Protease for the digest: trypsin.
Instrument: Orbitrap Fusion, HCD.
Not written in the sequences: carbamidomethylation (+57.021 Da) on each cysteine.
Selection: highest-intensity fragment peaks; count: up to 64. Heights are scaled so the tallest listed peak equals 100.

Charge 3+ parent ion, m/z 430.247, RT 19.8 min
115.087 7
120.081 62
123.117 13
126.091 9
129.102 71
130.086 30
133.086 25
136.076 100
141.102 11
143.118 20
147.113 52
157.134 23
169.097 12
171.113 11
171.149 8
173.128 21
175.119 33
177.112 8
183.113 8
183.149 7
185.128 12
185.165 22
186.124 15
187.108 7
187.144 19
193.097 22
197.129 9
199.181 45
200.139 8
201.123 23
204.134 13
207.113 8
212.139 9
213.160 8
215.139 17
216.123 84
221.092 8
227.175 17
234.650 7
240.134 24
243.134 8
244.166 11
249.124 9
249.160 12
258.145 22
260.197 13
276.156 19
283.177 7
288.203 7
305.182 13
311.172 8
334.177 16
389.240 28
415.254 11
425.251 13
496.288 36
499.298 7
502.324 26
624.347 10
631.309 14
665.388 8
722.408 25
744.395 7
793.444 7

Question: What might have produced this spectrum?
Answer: AGKPAAAGYLLEK
ID confidence: very high
Also possible: none

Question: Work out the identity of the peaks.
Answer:
147.11: y1
276.16: y2
389.24: y3
502.32: y4
665.39: y5
722.41: y6
793.44: y7
425.25: b5
496.29: b6
624.35: b8
129.10: y1-H2O
130.09: y1-NH3
258.15: y2-H2O
240.13: b3-NH3
120.08: b3-H2O++
169.10: b4-NH3++
283.18: int GKP
311.17: int PAAA
334.18: int GYL
136.08: imm(Y)

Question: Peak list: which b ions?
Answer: b5, b6 and b8.

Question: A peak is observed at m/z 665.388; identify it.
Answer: The annotation at m/z 665.388 is y5, which stands for the last 5 residues (YLLEK), charge 1+.